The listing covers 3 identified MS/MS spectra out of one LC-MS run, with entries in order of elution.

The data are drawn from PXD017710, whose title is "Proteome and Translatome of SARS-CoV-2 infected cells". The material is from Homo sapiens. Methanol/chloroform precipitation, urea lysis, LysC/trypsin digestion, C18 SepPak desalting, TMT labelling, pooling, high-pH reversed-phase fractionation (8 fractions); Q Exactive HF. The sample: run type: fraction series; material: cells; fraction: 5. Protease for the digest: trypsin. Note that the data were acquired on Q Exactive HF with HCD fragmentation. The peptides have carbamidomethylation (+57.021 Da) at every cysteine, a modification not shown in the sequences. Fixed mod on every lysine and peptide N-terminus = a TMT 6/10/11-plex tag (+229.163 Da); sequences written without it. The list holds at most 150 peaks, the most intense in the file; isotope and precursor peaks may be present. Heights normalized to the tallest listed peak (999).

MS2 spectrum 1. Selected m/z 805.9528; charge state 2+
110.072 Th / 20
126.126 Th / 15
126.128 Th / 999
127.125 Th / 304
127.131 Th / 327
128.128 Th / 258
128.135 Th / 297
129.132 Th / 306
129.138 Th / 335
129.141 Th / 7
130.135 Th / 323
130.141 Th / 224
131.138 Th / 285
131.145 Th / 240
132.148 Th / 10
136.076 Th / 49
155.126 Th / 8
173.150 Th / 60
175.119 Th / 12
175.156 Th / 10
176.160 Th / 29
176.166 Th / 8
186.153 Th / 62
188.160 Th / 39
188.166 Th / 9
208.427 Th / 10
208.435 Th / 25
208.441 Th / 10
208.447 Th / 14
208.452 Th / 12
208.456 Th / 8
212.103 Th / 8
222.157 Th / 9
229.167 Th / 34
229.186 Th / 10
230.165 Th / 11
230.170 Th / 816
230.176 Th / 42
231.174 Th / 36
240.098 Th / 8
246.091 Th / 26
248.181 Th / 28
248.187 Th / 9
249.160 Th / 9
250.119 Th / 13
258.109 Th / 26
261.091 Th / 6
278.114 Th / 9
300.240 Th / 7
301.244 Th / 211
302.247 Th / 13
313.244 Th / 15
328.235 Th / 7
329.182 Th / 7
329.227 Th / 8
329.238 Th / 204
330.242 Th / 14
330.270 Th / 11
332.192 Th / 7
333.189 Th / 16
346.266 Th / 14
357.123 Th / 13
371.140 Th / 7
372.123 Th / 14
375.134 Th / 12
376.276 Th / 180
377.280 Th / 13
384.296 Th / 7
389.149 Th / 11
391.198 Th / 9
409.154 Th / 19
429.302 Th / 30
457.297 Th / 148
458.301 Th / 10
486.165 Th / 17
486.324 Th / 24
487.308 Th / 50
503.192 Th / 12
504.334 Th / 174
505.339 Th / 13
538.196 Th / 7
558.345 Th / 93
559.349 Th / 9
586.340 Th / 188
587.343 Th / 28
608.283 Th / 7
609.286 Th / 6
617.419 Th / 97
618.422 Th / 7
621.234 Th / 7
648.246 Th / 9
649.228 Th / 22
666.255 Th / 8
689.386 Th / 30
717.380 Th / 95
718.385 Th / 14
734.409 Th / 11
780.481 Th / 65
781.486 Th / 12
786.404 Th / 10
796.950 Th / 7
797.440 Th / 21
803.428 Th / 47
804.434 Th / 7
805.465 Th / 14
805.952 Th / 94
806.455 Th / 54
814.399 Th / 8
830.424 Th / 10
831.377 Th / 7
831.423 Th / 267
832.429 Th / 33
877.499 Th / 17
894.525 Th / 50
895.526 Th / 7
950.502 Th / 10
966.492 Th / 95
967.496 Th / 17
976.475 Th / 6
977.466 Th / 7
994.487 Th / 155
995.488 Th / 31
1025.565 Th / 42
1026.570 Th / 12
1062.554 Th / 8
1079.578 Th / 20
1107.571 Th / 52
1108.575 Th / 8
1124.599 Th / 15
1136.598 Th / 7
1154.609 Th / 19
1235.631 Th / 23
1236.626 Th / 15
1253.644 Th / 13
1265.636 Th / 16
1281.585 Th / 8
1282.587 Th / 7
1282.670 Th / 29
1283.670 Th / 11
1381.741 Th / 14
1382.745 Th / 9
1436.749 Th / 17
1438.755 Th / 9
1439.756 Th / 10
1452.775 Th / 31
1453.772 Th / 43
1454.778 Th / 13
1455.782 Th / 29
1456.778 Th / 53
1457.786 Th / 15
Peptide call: VQEMNYIQK
Estimated probability: 99%
Protein's organism: Homo sapiens; Order not fixed by the main ion series: none
What each peak is: 376.276 -> y1, 504.334 -> y2, 617.419 -> y3, 780.481 -> y4, 894.525 -> y5, 1025.565 -> y6, 1154.609 -> y7, 1282.670 -> y8, 329.238 -> b1, 457.297 -> b2, 586.340 -> b3, 717.380 -> b4, 831.423 -> b5, 994.487 -> b6, 1107.571 -> b7, 1235.631 -> b8, 486.324 -> y2-H2O, 487.308 -> y2-NH3, 877.499 -> y5-NH3, 1136.598 -> y7-H2O, 1265.636 -> y8-NH3, 814.399 -> b5-NH3, 976.475 -> b6-H2O, 977.466 -> b6-NH3, 301.244 -> a1, 429.302 -> a2, 558.345 -> a3, 689.386 -> a4, 803.428 -> a5, 966.492 -> a6, 1079.578 -> a7, 796.950 -> p-H2O²⁺, 797.440 -> p-NH3²⁺, 805.952 -> p²⁺, 240.098 -> internal QE-H2O, 246.091 -> internal MN, 250.119 -> internal NY-CO, 258.109 -> internal QE, 261.091 -> internal EM, 278.114 -> internal NY, 357.123 -> internal EMN-H2O, 371.140 -> internal QEM-H2O, 375.134 -> internal EMN, 389.149 -> internal QEM, 391.198 -> internal NYI, 409.154 -> internal MNY, 503.192 -> internal QEMN, 538.196 -> internal EMNY, 136.076 -> imm. Y, 230.170 -> whole tag, 126.126 -> tag reporter, 126.128 -> tag reporter, 127.125 -> tag reporter, 127.131 -> tag reporter, 128.128 -> tag reporter, 128.135 -> tag reporter, 129.132 -> tag reporter, 129.138 -> tag reporter, 129.141 -> tag reporter, 130.135 -> tag reporter, 130.141 -> tag reporter, 131.138 -> tag reporter, 131.145 -> tag reporter, 132.148 -> tag reporter+i, 231.174 -> whole tag+i, 302.247 -> a1+i, 330.242 -> b1+i, 377.280 -> y1+i, 458.301 -> b2+i, 505.339 -> y2+i, 559.349 -> a3+i, 587.343 -> b3+i, 618.422 -> y3+i, 718.385 -> b4+i, 781.486 -> y4+i, 804.434 -> a5+i, 806.455 -> p²⁺+i, 832.429 -> b5+i, 895.526 -> y5+i, 967.496 -> a6+i, 995.488 -> b6+i, 1026.570 -> y6+i, 1108.575 -> b7+i, 1236.626 -> b8+i, 1283.670 -> y8+i

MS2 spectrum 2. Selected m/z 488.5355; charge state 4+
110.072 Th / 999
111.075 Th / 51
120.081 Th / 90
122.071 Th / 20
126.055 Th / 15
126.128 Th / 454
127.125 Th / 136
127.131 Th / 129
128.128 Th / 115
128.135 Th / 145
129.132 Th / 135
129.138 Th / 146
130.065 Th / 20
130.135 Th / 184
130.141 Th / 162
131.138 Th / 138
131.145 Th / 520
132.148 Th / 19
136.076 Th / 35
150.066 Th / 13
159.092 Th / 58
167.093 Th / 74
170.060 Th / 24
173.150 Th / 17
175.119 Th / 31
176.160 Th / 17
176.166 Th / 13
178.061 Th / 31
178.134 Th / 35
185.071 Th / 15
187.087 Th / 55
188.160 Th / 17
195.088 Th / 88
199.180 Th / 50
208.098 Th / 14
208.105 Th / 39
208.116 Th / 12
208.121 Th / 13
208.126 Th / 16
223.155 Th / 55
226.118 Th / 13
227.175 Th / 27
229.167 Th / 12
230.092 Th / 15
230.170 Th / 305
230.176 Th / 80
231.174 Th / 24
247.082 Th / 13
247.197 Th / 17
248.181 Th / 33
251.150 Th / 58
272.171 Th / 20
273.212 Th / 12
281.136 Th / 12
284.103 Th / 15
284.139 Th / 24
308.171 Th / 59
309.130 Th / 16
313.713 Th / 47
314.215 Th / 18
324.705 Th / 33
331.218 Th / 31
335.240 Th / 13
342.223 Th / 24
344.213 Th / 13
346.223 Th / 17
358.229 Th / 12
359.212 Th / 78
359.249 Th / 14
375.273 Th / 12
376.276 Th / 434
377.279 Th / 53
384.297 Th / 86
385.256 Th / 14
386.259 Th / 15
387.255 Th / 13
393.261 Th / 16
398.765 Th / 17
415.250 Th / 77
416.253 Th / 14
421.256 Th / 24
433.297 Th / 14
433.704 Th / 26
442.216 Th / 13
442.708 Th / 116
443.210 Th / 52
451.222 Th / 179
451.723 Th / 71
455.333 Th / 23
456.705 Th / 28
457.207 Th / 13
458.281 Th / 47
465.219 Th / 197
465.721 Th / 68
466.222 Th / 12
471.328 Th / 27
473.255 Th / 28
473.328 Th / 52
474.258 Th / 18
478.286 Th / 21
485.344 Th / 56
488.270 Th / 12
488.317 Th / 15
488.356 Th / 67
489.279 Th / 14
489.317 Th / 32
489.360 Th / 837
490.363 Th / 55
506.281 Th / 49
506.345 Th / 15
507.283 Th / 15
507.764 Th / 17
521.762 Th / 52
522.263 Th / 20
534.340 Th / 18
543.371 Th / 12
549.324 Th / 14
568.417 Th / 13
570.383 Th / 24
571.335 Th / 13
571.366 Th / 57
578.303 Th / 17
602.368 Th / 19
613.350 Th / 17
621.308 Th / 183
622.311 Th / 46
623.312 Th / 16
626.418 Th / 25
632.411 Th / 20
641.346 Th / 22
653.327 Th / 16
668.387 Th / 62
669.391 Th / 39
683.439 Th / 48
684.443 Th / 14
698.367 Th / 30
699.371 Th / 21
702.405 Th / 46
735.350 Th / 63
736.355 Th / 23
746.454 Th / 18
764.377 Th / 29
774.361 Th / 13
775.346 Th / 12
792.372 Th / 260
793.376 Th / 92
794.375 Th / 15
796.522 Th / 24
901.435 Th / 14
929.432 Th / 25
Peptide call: EFDNGHLLLGHLK
Estimated probability: 99%
Protein's organism: Homo sapiens; Order not fixed by the main ion series: H11-L12
What each peak is: 376.276 -> y1, 626.418 -> y3, 313.713 -> y3²⁺, 683.439 -> y4, 342.223 -> y4²⁺, 796.522 -> y5, 398.765 -> y5²⁺, 387.255 -> y8³⁺, 359.212 -> b1, 506.281 -> b2, 621.308 -> b3, 735.350 -> b4, 792.372 -> b5, 929.432 -> b6, 465.219 -> b6²⁺, 521.762 -> b7²⁺, 578.303 -> b8²⁺, 359.249 -> y1-NH3, 774.361 -> b5-H2O, 775.346 -> b5-NH3, 456.705 -> b6-NH3²⁺, 331.218 -> a1, 478.286 -> a2, 764.377 -> a5, 901.435 -> a6, 167.093 -> internal GH-CO, 195.088 -> internal GH, 199.180 -> internal LL-CO, 223.155 -> internal HL-CO, 227.175 -> internal LL, 251.150 -> internal HL, 308.171 -> internal GHL, 309.130 -> internal NGH, 421.256 -> internal GHLL, 110.072 -> imm. H, 120.081 -> imm. F, 230.170 -> whole tag, 126.128 -> tag reporter, 127.125 -> tag reporter, 127.131 -> tag reporter, 128.128 -> tag reporter, 128.135 -> tag reporter, 129.132 -> tag reporter, 129.138 -> tag reporter, 130.135 -> tag reporter, 130.141 -> tag reporter, 131.138 -> tag reporter, 131.145 -> tag reporter, 111.075 -> imm. H+i, 132.148 -> tag reporter+i, 231.174 -> whole tag+i, 314.215 -> y3²⁺+i, 377.279 -> y1+i, 457.207 -> b6-NH3²⁺+i, 465.721 -> b6²⁺+i, 466.222 -> b6²⁺+2i, 507.283 -> b2+i, 522.263 -> b7²⁺+i, 622.311 -> b3+i, 623.312 -> b3+2i, 684.443 -> y4+i, 736.355 -> b4+i, 793.376 -> b5+i, 794.375 -> b5+2i

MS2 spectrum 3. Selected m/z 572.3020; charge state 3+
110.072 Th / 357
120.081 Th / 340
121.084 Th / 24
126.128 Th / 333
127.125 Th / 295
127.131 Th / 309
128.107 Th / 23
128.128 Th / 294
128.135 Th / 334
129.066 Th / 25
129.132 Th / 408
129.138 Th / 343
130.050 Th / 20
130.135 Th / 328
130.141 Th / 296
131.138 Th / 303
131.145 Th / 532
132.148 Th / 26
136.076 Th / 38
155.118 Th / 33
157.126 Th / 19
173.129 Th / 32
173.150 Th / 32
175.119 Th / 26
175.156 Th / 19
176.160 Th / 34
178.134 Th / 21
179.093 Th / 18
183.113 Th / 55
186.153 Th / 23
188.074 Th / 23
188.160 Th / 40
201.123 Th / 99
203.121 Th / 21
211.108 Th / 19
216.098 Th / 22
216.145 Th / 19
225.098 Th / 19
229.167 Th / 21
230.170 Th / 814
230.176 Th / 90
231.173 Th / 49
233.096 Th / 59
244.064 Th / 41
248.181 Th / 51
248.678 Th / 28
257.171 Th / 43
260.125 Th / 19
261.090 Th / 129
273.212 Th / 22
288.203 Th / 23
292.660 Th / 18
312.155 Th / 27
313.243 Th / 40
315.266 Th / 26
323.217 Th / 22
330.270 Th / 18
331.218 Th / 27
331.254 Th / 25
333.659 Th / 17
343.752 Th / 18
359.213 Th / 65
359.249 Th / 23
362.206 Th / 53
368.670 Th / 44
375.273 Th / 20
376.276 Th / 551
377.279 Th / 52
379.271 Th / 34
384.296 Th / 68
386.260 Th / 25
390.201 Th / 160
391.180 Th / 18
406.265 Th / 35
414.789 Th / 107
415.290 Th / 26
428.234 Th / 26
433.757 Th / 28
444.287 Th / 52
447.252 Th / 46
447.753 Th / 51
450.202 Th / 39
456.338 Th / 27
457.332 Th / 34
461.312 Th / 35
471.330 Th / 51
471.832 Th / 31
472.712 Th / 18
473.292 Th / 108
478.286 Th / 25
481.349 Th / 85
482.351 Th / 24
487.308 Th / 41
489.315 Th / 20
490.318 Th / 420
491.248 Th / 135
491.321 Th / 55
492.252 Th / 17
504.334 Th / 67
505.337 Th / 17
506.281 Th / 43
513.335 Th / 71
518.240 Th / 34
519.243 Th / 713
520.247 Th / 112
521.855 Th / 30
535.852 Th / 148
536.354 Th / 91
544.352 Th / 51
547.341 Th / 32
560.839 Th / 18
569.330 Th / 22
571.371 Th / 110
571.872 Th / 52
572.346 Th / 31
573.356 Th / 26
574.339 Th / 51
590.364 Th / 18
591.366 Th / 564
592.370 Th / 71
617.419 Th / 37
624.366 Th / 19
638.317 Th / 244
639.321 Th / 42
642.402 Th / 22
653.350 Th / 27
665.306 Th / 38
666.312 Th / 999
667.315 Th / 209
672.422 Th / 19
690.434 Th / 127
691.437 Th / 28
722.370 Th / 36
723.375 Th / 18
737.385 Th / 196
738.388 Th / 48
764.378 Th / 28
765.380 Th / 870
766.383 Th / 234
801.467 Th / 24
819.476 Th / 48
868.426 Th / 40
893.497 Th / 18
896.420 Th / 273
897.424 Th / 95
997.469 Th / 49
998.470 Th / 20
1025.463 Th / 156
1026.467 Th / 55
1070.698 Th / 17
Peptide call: CEFVMEVTNK
Estimated probability: 99%
Protein's organism: Homo sapiens; Order not fixed by the main ion series: none
What each peak is: 376.276 -> y1, 490.318 -> y2, 591.366 -> y3, 690.434 -> y4, 819.476 -> y5, 390.201 -> b1, 519.243 -> b2, 666.312 -> b3, 765.380 -> b4, 896.420 -> b5, 1025.463 -> b6, 359.249 -> y1-NH3, 473.292 -> y2-NH3, 573.356 -> y3-H2O, 574.339 -> y3-NH3, 672.422 -> y4-H2O, 801.467 -> y5-H2O, 362.206 -> a1, 491.248 -> a2, 638.317 -> a3, 737.385 -> a4, 868.426 -> a5, 997.469 -> a6, 173.129 -> internal VT-CO, 183.113 -> internal VT-H2O, 201.123 -> internal VT, 216.098 -> internal TN, 233.096 -> internal ME-CO, 261.090 -> internal ME, 120.081 -> imm. F, 230.170 -> whole tag, 126.128 -> tag reporter, 127.125 -> tag reporter, 127.131 -> tag reporter, 128.128 -> tag reporter, 128.135 -> tag reporter, 129.132 -> tag reporter, 129.138 -> tag reporter, 130.135 -> tag reporter, 130.141 -> tag reporter, 131.138 -> tag reporter, 131.145 -> tag reporter, 121.084 -> imm. F+i, 132.148 -> tag reporter+i, 231.173 -> whole tag+i, 377.279 -> y1+i, 491.321 -> y2+i, 492.252 -> a2+i, 520.247 -> b2+i, 592.370 -> y3+i, 639.321 -> a3+i, 667.315 -> b3+i, 691.437 -> y4+i, 738.388 -> a4+i, 766.383 -> b4+i, 897.424 -> b5+i, 998.470 -> a6+i, 1026.467 -> b6+i